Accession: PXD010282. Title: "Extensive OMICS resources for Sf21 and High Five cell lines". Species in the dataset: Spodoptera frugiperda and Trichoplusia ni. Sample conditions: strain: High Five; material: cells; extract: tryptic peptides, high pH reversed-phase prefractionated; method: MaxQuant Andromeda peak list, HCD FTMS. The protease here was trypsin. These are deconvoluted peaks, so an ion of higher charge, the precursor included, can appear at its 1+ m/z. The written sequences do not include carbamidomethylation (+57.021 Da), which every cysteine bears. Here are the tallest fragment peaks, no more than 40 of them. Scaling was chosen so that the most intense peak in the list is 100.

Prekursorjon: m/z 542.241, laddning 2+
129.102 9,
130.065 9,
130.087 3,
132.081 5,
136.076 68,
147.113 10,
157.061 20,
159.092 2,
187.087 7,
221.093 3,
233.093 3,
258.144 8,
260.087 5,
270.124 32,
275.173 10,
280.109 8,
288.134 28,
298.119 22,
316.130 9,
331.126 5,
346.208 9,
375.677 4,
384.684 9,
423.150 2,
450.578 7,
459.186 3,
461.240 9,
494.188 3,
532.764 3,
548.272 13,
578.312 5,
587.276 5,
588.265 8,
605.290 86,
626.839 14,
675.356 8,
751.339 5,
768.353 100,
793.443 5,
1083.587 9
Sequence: EWYGSDAQK (confident, 99%)
Modifications: none
Molecular formula: C48H66N12O17
Protein: Aldehyde dehydrogenase, dimeric NADP-preferring isoform X1 (LOC113503383, A0A7E5WL91)
Order taken from the database: E1-W2
Fragment ions:
y7: 768.353
y6: 605.290
immonium Y: 136.076
a2: 288.134
b2-H2O: 298.119
y5: 548.272
y2: 275.173
y1: 147.113
y1-H2O: 129.102
y3: 346.208
y4: 461.240
b2: 316.130
y7²⁺: 384.684
y2-NH3: 258.144
y6-NH3: 588.265
y7-NH3: 751.339
internal GSD: 260.087
internal GSDA: 331.126
y6-H2O: 587.276
y7-H2O²⁺: 375.677
y1-NH3: 130.087
internal YG: 221.093
internal YGSD: 423.150
immonium W: 159.092